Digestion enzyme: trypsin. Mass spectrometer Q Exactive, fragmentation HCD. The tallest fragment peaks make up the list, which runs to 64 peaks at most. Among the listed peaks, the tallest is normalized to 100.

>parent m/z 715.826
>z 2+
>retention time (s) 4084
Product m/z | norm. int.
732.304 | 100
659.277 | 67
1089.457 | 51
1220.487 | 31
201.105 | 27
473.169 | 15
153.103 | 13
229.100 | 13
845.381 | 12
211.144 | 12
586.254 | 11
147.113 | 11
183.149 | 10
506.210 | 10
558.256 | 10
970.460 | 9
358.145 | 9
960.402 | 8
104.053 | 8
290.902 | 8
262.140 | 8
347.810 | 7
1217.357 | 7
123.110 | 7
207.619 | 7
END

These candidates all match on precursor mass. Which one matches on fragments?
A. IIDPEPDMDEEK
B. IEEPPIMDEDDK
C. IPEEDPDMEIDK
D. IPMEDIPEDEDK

Choose D, IPMEDIPEDEDK. The b and y ion matches total 3 for A, 4 for B, 5 for C and 11 for D.

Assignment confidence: near certain, 99%
Fragment matches:
147.113,y(1)
262.140,y(2)
506.210,y(4)
732.304,y(6)
845.381,y(7)
960.402,y(8)
1089.457,y(9)
1220.487,y(10)
659.277,y(11)^2+
211.144,b(2)
586.254,b(5)
358.145,y(6)-17^2+
183.149,a(2)
558.256,a(5)
201.105,internal PM-28
229.100,internal PM
473.169,internal PMED
104.053,imm. M